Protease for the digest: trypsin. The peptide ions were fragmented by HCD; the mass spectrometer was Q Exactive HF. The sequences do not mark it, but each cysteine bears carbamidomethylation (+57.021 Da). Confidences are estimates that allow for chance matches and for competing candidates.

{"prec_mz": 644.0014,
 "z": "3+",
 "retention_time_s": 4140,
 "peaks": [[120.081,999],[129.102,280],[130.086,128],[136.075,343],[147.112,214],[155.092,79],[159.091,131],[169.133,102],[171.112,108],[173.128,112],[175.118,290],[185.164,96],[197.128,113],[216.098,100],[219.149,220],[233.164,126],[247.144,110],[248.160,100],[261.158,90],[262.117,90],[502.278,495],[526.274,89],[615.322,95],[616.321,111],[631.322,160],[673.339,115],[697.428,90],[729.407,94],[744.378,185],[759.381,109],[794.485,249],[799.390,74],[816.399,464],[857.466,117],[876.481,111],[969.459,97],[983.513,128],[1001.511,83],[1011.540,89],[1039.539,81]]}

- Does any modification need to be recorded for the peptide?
  None.

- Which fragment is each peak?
  immonium F 120.08, y4 502.28, y7 816.40, y1 175.12, b6 744.38, y5 631.32, b9-H2O 983.51, a2 233.16, b7 857.47, b5 673.34, int(PV) 197.13, y6 759.38, int(IG) 171.11, int(PV-CO) 169.13, b2 261.16, b4 526.27, b9 1001.51

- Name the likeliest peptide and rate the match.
  FLQHFAIGSIGQEPVMR, 99%

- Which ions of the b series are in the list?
  b2, b4, b5, b6, b7 and b9.

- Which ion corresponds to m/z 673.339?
  It is b5 at m/z 673.339: the first 5 residues (FLQHF), charge 1+.

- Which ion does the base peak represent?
  The m/z 120.081 peak is immonium F, meaning the immonium ion of phenylalanine.

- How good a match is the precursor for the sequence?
  The calculated m/z is 644.0050, so the error is -5.5 ppm.